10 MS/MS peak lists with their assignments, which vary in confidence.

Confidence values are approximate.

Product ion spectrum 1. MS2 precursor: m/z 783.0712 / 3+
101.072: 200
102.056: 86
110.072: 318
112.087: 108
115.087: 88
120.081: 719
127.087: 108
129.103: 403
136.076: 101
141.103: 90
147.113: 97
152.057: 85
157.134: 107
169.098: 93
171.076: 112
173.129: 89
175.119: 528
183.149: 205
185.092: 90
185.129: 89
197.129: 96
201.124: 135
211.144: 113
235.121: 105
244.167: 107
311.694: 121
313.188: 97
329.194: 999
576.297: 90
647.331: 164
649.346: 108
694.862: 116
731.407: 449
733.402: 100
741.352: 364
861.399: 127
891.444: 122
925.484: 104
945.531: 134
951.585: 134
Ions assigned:
m/z 175.12: y1
m/z 329.19: y3
m/z 741.35: y7
m/z 925.48: y9
m/z 649.35: b5
m/z 891.44: b9
m/z 102.06: E immonium
m/z 112.09: R-NH3 immonium
m/z 120.08: F immonium
Interpretation: RS(ph)VLIGGAGVGGGFLALPAEDPGR as its M+1 isotope
Chance of being right: 0.70

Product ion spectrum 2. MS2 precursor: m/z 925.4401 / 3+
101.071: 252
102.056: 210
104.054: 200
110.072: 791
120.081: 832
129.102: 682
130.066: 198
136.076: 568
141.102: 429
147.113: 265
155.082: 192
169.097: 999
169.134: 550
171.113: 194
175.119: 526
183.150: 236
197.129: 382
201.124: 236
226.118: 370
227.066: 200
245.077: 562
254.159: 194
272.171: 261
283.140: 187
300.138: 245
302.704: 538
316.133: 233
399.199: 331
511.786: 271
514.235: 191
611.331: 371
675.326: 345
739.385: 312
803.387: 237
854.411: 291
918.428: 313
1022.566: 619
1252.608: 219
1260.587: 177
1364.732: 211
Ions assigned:
m/z 175.12: y1
m/z 675.33: y5
m/z 803.39: y6
m/z 918.43: y7
m/z 171.11: b2
m/z 1260.59: b11
m/z 611.33: y5-CH4SO
m/z 739.39: y6-CH4SO
m/z 854.41: y7-CH4SO
m/z 1252.61: y22-H3PO4^2+
m/z 101.07: Q immonium
m/z 102.06: E immonium
m/z 104.05: M immonium
Interpretation: LGES(ph)PSRPWGIPVPAMVDQPQM(ox)QR as its M+2 isotope
Chance of being right: 0.75
Other possibilities: LGESPS(ph)RPWGIPVPAMVDQPQM(ox)QR as its M+2 isotope (prob. 0.10)
The peaks do not settle the modification site.
From protein: Uncharacterized protein (NCU07416, V5IQW0)

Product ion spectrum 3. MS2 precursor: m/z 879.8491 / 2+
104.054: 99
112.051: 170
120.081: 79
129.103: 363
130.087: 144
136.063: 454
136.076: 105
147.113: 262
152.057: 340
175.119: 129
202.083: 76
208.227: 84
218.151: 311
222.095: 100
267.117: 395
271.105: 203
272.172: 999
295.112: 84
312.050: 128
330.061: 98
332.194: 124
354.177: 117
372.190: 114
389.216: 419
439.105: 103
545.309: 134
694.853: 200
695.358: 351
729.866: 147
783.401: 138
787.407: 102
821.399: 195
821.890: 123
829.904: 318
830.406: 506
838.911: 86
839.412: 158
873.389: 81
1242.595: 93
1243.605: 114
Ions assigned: none
Interpretation: no peptide assigned

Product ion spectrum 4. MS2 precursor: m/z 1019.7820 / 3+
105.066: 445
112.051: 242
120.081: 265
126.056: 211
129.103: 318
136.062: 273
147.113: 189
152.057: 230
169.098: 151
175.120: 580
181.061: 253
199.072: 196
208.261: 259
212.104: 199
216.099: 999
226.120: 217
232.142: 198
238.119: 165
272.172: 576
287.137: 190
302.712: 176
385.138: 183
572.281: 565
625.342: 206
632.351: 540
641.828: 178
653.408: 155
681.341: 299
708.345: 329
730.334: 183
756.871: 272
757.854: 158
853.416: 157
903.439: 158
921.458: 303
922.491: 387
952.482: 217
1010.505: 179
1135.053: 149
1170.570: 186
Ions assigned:
m/z 175.12: y1
m/z 232.14: y2
m/z 238.12: y4^2+
m/z 572.28: y5
m/z 216.10: b2
m/z 287.14: b3
m/z 1135.05: y23-H3PO4^2+
m/z 1170.57: y24-H3PO4^2+
m/z 199.07: b2-NH3
m/z 385.14: b4-NH3
Interpretation: SQADSEASYDVVGAASGVPSRAPNS(ph)PNEGR as its M+2 isotope
Chance of being right: 0.70
Other possibilities: SQADSEASYDVVGAASGVPS(ph)RAPNSPNEGR as its M+2 isotope (prob. 0.10)
The peaks do not settle the modification site.

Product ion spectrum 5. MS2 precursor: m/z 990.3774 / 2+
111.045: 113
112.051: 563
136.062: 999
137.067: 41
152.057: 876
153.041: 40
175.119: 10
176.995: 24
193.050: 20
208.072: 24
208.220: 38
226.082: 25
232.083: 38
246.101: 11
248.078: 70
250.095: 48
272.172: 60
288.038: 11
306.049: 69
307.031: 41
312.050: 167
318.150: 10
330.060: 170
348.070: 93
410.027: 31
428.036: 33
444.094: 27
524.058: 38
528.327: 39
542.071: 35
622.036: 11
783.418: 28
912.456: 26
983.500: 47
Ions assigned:
m/z 175.12: y1
m/z 272.17: y2
m/z 528.33: y5
m/z 783.42: y8-H3PO4
m/z 912.46: y9-H3PO4
m/z 983.50: y10-H3PO4
Interpretation: AS(ph)NDDESVAEAS(ph)DAGKPR as its M+1 isotope
Chance of being right: 0.55
Other possibilities: ASNDDES(ph)VAEAS(ph)DAGKPR as its M+1 isotope (prob. 0.15)
The peaks do not settle the modification site.

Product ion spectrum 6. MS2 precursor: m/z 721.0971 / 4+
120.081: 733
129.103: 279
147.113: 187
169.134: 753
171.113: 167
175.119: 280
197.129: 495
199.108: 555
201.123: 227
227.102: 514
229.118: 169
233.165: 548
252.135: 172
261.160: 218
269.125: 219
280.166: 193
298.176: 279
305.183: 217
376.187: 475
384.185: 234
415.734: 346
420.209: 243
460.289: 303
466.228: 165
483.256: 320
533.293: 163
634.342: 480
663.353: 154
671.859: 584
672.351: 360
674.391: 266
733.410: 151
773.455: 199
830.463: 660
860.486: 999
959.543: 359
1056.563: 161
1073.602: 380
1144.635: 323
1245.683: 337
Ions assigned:
m/z 147.11: y1
m/z 305.18: y3
m/z 420.21: y4
m/z 533.29: y5
m/z 634.34: y6
m/z 733.41: y7
m/z 830.46: y8
m/z 415.73: y8^2+
m/z 261.16: b2
m/z 376.19: b3
m/z 129.10: y1-H2O
m/z 233.17: a2
m/z 280.17: PVT-H2O internal
m/z 298.18: PVT internal
m/z 120.08: F immonium
Interpretation: IFDLADQRPATS(ph)PSGTSPEPVTIDASK as its M+1 isotope
Chance of being right: 0.50
Other possibilities: IFDLADQRPATSPSGTS(ph)PEPVTIDASK as its M+1 isotope (prob. 0.20); IFDLADQRPAT(ph)SPSGTSPEPVTIDASK as its M+1 isotope (prob. 0.10); IFDLADQRPATSPS(ph)GTSPEPVTIDASK as its M+1 isotope (prob. 0.05)
The peaks do not settle the modification site.
From protein: Serine-threonine kinase receptor-associated protein (NCU00879, V5IQ04)

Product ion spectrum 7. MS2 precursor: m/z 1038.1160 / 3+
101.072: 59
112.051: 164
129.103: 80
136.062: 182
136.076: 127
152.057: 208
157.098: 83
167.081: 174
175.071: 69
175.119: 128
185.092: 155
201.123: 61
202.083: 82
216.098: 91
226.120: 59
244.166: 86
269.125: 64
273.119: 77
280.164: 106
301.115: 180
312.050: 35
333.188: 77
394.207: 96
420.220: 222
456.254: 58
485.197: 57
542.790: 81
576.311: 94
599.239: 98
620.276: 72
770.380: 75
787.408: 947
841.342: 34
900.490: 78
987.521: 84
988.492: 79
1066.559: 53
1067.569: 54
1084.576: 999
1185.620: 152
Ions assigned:
m/z 175.12: y1
m/z 333.19: y3
m/z 420.22: y4
m/z 576.31: y6
m/z 787.41: y8
m/z 394.21: y8^2+
m/z 900.49: y9
m/z 987.52: y10
m/z 1084.58: y11
m/z 542.79: y11^2+
m/z 1185.62: y12
m/z 175.07: b2
m/z 770.38: y8-NH3
m/z 1066.56: y11-H2O
m/z 301.12: b4-H3PO4
m/z 485.20: b6-H3PO4
m/z 599.24: b7-H3PO4
m/z 841.34: b9-H3PO4
m/z 129.10: GV-CO internal
m/z 157.10: GV internal
m/z 167.08: PS-H2O internal
m/z 185.09: PS internal
m/z 201.12: SL internal
m/z 202.08: SN internal
m/z 216.10: QS internal
m/z 269.13: PNG internal
m/z 273.12: GQS internal
m/z 101.07: Q immonium
m/z 1067.57: y11-H2O iso1
Interpretation: SSGS(ph)PSNNQNSNGQSQSNATPSLPNGVSGTR as its M+1 isotope
Chance of being right: 0.60
Other possibilities: SSGSPSNNQNSNGQSQS(ph)NATPSLPNGVSGTR as its M+1 isotope (prob. 0.05); SSGSPSNNQNSNGQS(ph)QSNATPSLPNGVSGTR as its M+1 isotope (prob. 0.05); SSGSPS(ph)NNQNSNGQSQSNATPSLPNGVSGTR as its M+1 isotope (prob. 0.05)
The peaks do not settle the modification site.

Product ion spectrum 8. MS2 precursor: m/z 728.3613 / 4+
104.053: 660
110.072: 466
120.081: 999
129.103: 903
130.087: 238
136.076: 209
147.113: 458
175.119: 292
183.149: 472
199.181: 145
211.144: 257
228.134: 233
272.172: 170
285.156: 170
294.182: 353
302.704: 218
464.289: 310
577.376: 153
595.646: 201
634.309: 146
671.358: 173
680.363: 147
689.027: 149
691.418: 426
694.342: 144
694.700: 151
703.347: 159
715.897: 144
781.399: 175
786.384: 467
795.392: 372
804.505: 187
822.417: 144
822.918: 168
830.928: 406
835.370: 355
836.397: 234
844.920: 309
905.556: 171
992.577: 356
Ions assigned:
m/z 147.11: y1
m/z 294.18: y2
m/z 464.29: y4
m/z 577.38: y5
m/z 691.42: y6
m/z 804.51: y7
m/z 905.56: y8
m/z 992.58: y9
m/z 129.10: y1-H2O
m/z 130.09: y1-NH3
m/z 703.35: b14-H3PO4^2+
m/z 795.39: b16-H3PO4^2+
m/z 835.37: b16-H2O^2+
m/z 844.92: b17-H3PO4^2+
m/z 228.13: LN internal
m/z 285.16: NLG internal
m/z 104.05: M immonium
m/z 120.08: F immonium
Interpretation: DDGPVRPS(ph)SRGPTTPSVMSTLNLGLFK as its M+1 isotope
Chance of being right: 0.40
Other possibilities: DDGPVRPSS(ph)RGPTTPSVMSTLNLGLFK as its M+1 isotope (prob. 0.35); DDGPVRPSSRGPTT(ph)PSVMSTLNLGLFK as its M+1 isotope (prob. 0.10)
The peaks do not settle the modification site.
From protein: Uncharacterized protein (NCU00110, Q7RYL8)

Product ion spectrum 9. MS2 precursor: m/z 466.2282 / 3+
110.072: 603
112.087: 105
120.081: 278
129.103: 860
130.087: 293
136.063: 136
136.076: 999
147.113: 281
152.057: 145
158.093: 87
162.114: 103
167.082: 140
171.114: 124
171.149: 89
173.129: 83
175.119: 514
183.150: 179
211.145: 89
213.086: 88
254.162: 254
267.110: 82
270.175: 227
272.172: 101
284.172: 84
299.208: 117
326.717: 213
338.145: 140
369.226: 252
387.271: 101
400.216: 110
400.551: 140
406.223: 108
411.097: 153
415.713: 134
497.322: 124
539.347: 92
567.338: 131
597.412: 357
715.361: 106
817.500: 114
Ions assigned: none
Interpretation: unassigned

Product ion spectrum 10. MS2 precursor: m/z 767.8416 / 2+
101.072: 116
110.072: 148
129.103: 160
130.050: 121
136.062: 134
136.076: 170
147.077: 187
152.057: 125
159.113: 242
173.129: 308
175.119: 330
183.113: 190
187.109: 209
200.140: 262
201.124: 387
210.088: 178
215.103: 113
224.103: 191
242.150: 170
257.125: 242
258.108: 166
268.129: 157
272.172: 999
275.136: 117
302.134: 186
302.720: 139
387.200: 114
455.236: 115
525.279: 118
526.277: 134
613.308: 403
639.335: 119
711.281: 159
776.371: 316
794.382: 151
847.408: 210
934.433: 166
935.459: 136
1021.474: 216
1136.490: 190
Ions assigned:
m/z 175.12: y1
m/z 272.17: y2
m/z 711.28: y6
m/z 201.12: b2
m/z 455.24: y4-H3PO4
m/z 526.28: y5-H3PO4
m/z 613.31: y6-H3PO4
m/z 776.37: y7-H3PO4
m/z 847.41: y8-H3PO4
m/z 934.43: y9-H3PO4
m/z 1021.47: y10-H3PO4
m/z 1136.49: y11-H3PO4
m/z 183.11: b2-H2O
m/z 173.13: a2
m/z 159.11: SV-CO internal
m/z 187.11: SV internal
m/z 215.10: VD internal
m/z 302.13: SVD internal
m/z 136.08: Y immonium
Interpretation: ISVDSSAYSANS(ph)PR as its M+1 isotope
Chance of being right: 0.90
Bond coverage: 4 of 13 | From protein: Spa2-like protein (spa2, V5IQM7)

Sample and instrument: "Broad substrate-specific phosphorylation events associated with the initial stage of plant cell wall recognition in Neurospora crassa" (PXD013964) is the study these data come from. Material from Neurospora crassa was analysed. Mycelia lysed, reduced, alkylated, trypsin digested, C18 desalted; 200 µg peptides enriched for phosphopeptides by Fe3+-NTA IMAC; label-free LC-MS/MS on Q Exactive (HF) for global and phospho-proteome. The digest was prepared with trypsin.